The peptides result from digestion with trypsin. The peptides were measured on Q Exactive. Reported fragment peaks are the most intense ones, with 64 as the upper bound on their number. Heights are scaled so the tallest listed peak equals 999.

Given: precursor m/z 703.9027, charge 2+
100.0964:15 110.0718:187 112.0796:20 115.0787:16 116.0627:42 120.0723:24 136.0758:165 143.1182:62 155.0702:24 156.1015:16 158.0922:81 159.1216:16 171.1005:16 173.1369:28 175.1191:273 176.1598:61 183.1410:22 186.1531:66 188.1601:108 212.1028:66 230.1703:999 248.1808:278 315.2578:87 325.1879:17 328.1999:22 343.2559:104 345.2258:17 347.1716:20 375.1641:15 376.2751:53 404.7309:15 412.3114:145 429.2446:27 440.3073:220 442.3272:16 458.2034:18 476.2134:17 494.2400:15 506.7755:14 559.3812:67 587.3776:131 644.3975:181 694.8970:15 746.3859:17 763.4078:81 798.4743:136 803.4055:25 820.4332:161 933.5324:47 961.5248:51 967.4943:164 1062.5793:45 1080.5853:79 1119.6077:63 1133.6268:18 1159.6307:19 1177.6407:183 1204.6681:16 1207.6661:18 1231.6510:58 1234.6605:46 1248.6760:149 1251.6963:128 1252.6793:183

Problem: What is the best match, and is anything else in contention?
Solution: (tmt)-PLFGPGYTGIR (confidence 0.99)

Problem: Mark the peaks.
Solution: 175.1191: y1 | 345.2258: y3 | 763.4078: y7 | 820.4332: y8 | 967.4943: y9 | 1080.5853: y10 | 440.3073: b2 | 587.3776: b3 | 644.3975: b4 | 798.4743: b6 | 961.5248: b7 | 1062.5793: b8 | 1119.6077: b9 | 158.0922: y1-17 | 328.1999: y3-17 | 429.2446: y4-17 | 746.3859: y7-17 | 803.4055: y8-17 | 412.3114: a2 | 559.3812: a3 | 694.8970: precursor-18^2 | 212.1028: internal GPG | 375.1641: internal GPGY | 476.2134: internal PGYTG | 136.0758: immonium Y | 230.1703: cleaved tag

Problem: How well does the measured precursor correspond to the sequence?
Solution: Compared with the calculated m/z (703.9033), the error amounts to -0.9 ppm.